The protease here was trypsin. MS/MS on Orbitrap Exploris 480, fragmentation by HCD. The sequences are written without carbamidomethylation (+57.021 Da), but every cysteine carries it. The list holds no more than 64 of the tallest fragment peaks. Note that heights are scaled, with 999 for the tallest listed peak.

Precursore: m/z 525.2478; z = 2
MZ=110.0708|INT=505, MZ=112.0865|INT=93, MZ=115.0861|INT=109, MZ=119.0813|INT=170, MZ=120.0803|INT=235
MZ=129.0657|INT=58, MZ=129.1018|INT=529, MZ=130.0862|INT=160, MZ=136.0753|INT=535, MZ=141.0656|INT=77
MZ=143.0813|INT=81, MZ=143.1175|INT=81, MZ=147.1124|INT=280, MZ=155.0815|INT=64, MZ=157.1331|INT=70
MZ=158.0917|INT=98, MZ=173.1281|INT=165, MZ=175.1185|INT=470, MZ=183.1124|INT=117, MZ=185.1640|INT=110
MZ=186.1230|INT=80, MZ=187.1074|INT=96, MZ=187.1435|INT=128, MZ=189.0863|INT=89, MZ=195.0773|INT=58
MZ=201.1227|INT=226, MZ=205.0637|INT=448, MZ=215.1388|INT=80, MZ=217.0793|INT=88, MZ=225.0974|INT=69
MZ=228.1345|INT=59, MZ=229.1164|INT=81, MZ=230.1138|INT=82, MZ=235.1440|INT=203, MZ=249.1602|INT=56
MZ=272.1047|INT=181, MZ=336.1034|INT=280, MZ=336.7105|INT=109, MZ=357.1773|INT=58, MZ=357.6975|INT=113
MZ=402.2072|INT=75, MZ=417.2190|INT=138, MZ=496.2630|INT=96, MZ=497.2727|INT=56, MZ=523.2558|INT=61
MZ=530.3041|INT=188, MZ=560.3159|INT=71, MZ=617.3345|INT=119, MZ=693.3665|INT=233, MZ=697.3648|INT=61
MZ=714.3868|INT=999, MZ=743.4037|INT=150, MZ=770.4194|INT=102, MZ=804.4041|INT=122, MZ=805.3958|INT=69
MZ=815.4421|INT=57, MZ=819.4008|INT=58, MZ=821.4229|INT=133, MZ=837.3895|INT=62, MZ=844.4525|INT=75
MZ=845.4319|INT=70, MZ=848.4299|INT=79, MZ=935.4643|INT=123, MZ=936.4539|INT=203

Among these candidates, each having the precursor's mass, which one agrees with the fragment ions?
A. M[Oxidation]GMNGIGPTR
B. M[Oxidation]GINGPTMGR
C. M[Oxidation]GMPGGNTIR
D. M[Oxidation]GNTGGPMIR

The answer is C. Matching b and y ions: 6 for A, 3 for B, 8 for C and 3 for D.

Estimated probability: 0.98
Ion assignments:
112.0865,imm R-NH3
141.0656,b_2-CH4SO
158.0917,y_1-NH3
175.1185,y_1
205.0637,b_2
272.1047,b_3-CH4SO
336.1034,b_3
357.6975,y_7^2
560.3159,y_5
617.3345,y_6
697.3648,y_7-NH3
714.3868,y_7
845.4319,y_8